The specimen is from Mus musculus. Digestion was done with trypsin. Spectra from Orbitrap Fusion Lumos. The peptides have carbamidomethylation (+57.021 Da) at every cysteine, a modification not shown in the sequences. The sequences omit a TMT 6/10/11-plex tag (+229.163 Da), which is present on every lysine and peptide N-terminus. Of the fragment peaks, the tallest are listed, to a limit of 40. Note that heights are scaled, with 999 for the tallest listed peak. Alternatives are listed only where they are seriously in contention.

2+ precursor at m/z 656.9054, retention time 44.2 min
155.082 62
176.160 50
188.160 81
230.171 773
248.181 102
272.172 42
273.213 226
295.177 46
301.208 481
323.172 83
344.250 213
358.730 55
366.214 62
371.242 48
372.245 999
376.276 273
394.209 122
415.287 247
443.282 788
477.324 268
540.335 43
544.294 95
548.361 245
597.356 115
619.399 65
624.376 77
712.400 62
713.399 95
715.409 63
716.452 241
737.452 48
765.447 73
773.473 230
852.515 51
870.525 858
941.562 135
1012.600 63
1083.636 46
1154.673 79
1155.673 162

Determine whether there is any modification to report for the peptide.
No, none to report.

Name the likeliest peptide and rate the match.
AAAPGPAATK (0.99)

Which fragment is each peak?
376.28 y1+, 477.32 y2+, 548.36 y3+, 619.40 y4+, 716.45 y5+, 358.73 y5++, 773.47 y6+, 870.53 y7+, 941.56 y8+, 1012.60 y9+, 301.21 b1+, 372.25 b2+, 443.28 b3+, 540.34 b4+, 597.36 b5+, 765.45 b7+, 852.52 y7-H2O+, 273.21 a1+, 344.25 a2+, 415.29 a3+, 737.45 a7+, 155.08 int(PG), 323.17 int(APGP), 394.21 int(PGPAA), 230.17 tag ion